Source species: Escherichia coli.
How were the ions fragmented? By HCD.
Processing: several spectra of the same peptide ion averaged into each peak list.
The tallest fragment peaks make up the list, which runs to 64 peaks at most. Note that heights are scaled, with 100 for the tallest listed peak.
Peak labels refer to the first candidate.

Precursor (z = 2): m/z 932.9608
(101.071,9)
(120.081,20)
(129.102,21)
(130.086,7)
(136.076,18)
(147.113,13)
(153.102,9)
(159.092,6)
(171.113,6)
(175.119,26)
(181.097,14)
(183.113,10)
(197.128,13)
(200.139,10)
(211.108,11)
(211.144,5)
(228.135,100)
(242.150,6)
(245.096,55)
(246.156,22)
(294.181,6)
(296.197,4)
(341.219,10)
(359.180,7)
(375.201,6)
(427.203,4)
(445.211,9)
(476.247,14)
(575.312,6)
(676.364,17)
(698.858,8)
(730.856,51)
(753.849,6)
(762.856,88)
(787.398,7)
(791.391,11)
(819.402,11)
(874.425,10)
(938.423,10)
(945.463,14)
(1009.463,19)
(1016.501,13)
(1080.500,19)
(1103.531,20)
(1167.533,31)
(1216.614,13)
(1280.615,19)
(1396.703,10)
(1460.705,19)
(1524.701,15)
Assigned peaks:
| m/z | ion |
|---|---|
| 175.12 | y1 |
| 200.14 | a2 |
| 211.11 | b2-17 |
| 211.14 | int IP |
| 228.14 | b2 |
| 245.10 | int PM(ox) |
| 246.16 | y2 |
| 341.22 | b3 |
| 375.20 | y3 |
| 445.21 | int PM(ox)LS |
| 476.25 | y4 |
| 575.31 | y5 |
| 676.36 | y6 |
| 730.86 | y14-64^2 |
| 753.85 | y14-18^2 |
| 762.86 | y14^2 |
| 787.40 | y15-64^2 |
| 791.39 | y7 |
| 819.40 | y15^2 |
| 874.43 | y8-64 |
| 938.42 | y8 |
| 945.46 | y9-64 |
| 1009.46 | y9 |
| 1016.50 | y10-64 |
| 1080.50 | y10 |
| 1103.53 | y11-64 |
| 1167.53 | y11 |
| 1216.61 | y12-64 |
| 1280.62 | y12 |
| 1460.71 | y14-64 |
| 1524.70 | y14 |
Call: LNIPM(ox)LSAAM(ox)DTVTEAR
Estimated probability: 99%
Modified residues: oxidation on M5 and oxidation on M10 | Elemental formula: C77H133N21O28S2 | Theoretical neutral mass: 1863.9070 Da | Explained intensity: 78% | Bonds covered: 14 of 16 | Protein: Inosine-5'-monophosphate dehydrogenase (guaB, P0ADG7) | Taxon: Escherichia coli | Order not shown by the fragments: L1-N2, P4-M5